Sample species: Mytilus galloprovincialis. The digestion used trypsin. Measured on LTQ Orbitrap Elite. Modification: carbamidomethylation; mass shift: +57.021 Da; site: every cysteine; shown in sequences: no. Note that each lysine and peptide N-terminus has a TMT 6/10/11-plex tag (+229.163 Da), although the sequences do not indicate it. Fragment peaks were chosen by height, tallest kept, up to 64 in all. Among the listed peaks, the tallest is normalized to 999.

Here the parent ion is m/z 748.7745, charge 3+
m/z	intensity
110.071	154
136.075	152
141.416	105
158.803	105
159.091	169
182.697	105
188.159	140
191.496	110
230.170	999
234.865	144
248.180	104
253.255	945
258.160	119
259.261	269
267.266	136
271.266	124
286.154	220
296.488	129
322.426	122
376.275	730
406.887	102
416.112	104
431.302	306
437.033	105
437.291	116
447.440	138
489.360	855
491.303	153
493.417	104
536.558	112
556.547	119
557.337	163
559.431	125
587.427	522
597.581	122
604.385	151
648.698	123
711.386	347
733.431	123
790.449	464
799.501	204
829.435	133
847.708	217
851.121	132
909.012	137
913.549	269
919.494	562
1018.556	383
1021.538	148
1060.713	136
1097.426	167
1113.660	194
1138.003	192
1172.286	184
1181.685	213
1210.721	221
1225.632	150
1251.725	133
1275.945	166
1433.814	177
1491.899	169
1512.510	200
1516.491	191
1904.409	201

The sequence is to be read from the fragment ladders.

In neutral form, the 3+ precursor at m/z 748.7745 has a mass of 2243.302 Da.

From a start of water plus a proton (19.018), the y ions read from the C-terminal end:
y1 376.275: +357.257 = K(+229.16)
y2 489.360: +113.085 = L/I
y3 604.385: +115.025 = D
y4 733.431: +129.046 = E
y5 790.449: +57.018 = G
y6 919.494: +129.045 = E
y7 1018.556: +99.062 = V
Remaining mass between the last y ion and MH+: 1225.75 = an unresolved gap

The b ladder begins at 1.007 (a proton) and is read from the N-terminus:
b1 587.427: +586.420 = K(+229.16) with the terminal +229.16
b3 799.501: +212.074 = a gap, perhaps D + P
b4 913.549: +114.048 = N
b6 1113.660: +200.111 = a gap, perhaps L/I + S, or T + V

The complement of y 1018.556 lies 113.10 from b 1113.660: L/I

Putting the steps together: K(212.074 Da)N(200.111 Da)LVEGEDLK. This is not a full sequence. L stands for leucine or isoleucine, which have the same mass.

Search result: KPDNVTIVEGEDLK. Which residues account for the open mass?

Gap 212.074 -> PD (212.080)
Gap 200.111 -> VT (200.116)
The peptide's calculated mass is 2243.298 Da.

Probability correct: 99%
Fragment ions: 230.170 is tag ion; 376.275 is y1; 489.360 is y2; 557.337 is b6^2+; 559.431 is a1; 587.427 is b1; 604.385 is y3; 733.431 is y4; 790.449 is y5; 799.501 is b3; 829.435 is y13^2+; 913.549 is b4; 919.494 is y6; 1018.556 is y7; 1113.660 is b6